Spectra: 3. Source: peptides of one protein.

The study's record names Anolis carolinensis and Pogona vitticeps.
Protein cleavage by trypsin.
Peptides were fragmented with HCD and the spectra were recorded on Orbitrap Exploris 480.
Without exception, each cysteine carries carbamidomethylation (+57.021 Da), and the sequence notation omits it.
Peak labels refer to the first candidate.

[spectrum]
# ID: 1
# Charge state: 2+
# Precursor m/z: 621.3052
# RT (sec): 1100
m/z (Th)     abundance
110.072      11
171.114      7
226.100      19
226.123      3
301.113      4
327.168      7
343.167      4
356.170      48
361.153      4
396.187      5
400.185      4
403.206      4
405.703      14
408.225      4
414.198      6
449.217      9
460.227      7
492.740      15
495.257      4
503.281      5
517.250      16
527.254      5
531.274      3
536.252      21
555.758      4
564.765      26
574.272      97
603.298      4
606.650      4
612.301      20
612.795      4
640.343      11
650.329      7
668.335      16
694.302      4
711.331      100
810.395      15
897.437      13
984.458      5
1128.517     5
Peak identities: 403.21 -> y5, 460.23 -> y6, 517.25 -> y7, 574.27 -> y8, 711.33 -> y9, 356.17 -> y9(2+), 810.40 -> y10, 405.70 -> y10(2+), 897.44 -> y11, 449.22 -> y11(2+), 984.46 -> y12, 492.74 -> y12(2+), 536.25 -> y13(2+), 1128.52 -> y14, 564.77 -> y14(2+), 171.11 -> b2, 531.27 -> b6, 668.34 -> b7, 694.30 -> y9-NH3, 527.25 -> y13-H2O(2+), 555.76 -> y14-H2O(2+), 327.17 -> b4-H2O, 414.20 -> b5-H2O, 650.33 -> b7-H2O, 503.28 -> a6, 640.34 -> a7, 612.30 -> parent-H2O(2+), 612.80 -> parent-NH3(2+), 110.07 -> imm H
Interpretation: LGSSSVHGGGGGGGR [almost certain, 99%]

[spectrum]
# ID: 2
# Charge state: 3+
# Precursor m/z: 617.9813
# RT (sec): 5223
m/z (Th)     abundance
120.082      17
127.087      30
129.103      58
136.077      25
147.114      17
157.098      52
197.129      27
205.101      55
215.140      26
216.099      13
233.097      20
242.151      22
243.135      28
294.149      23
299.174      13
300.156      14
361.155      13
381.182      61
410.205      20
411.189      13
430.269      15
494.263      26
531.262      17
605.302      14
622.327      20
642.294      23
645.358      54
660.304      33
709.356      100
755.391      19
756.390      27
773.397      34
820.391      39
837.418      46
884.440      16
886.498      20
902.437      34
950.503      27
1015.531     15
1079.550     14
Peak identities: 147.11 -> y1, 294.15 -> y2, 381.18 -> y3, 494.26 -> y4, 622.33 -> y5, 709.36 -> y6, 837.42 -> y7, 950.50 -> y8, 1079.55 -> y9, 233.10 -> b2, 361.16 -> b3, 531.26 -> b5, 660.30 -> b6, 773.40 -> b7, 902.44 -> b8, 1015.53 -> b9, 129.10 -> y1-H2O, 430.27 -> y4-CH4SO, 605.30 -> y5-NH3, 645.36 -> y6-CH4SO, 820.39 -> y7-NH3, 410.21 -> y7-H2O(2+), 886.50 -> y8-CH4SO, 642.29 -> b6-H2O, 205.10 -> a2, 215.14 -> int(LE-CO), 216.10 -> int(QS), 242.15 -> int(LQ), 243.14 -> int(LE), 299.17 -> int(QGL), 300.16 -> int(GLE)
Interpretation: TMQGLEIELQSQLSM[Oxidation]K [almost certain, 99%]

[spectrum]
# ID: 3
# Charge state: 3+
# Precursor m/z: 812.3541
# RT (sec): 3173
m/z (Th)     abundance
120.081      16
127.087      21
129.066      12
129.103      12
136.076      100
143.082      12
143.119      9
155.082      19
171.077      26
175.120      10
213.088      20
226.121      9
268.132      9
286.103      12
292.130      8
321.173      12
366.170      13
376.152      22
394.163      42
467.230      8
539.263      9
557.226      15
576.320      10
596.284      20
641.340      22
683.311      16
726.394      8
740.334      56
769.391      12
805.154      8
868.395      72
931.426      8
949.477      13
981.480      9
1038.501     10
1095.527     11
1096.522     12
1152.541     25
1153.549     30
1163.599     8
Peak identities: 175.12 -> y1, 539.26 -> y5, 596.28 -> y6, 683.31 -> y7, 740.33 -> y8, 868.40 -> y10, 981.48 -> y11, 1038.50 -> y12, 1095.53 -> y13, 1152.54 -> y14, 394.16 -> b3, 557.23 -> b4, 213.09 -> b2-H2O, 376.15 -> b3-H2O, 366.17 -> a3, 129.07 -> int(GA), 292.13 -> int(YQ), 136.08 -> imm Y, 1096.52 -> y13+i, 1153.55 -> y14+i
Interpretation: [Acetyl]-STYYQSSSSSYGGGLGAGSGGGSYR [almost certain, 99%]

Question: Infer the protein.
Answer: Keratin, type I cytoskeletal 19-like (LOC110074850, A0ABM5GRU0, Pogona vitticeps).

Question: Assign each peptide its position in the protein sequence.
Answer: STYYQSSSSSYGGGLGAGSGGGSYR (2-26), LGSSSVHGGGGGGGR (32-46), TMQGLEIELQSQLSMK (373-388).

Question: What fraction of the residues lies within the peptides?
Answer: The peptides cover 56 of the 518 residues, i.e. 11%.